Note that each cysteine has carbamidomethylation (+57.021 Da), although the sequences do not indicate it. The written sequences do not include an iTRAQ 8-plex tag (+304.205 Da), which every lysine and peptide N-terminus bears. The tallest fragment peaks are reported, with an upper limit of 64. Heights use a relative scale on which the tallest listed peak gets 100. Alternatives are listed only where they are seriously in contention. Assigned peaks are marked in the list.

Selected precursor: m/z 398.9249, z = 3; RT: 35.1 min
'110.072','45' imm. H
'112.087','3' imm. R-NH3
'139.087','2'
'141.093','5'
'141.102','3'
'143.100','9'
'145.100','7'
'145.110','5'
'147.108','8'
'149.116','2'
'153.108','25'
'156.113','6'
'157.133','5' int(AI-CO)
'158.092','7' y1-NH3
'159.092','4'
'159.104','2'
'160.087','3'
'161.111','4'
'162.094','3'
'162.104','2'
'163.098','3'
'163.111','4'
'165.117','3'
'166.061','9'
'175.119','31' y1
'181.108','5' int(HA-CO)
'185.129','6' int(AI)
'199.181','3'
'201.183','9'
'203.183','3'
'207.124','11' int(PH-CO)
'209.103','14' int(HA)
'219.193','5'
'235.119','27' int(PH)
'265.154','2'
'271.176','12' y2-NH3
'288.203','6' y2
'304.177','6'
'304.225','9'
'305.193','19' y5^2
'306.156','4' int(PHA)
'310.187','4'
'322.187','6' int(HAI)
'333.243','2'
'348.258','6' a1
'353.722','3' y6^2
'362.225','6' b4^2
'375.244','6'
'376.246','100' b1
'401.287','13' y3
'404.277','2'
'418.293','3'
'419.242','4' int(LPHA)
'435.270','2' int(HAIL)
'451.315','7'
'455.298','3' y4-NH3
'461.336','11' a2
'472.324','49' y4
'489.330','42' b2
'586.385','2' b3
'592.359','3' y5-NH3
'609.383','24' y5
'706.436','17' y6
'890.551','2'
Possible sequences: {"ALPHAILR": "99%"}
Mods: only the fixed ones; Theoretical neutral mass: 1193.7551 Da; Intensity explained: 74%; Backbone bonds with an ion: 7 of 7; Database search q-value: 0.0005; Observed mass: 1193.753 Da; Cleavage: one end was not made by the enzyme; Residues the ladder does not order: none

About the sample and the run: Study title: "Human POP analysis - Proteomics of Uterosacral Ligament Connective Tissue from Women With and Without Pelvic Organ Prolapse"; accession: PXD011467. Biological source: Homo sapiens. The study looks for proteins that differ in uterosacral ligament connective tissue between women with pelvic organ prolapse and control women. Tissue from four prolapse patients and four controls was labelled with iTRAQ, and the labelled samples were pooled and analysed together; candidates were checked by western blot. Recorded for this sample: material: uterosacral ligament connective tissue. Digestion protease: trypsin. Acquisition was done on Q Exactive.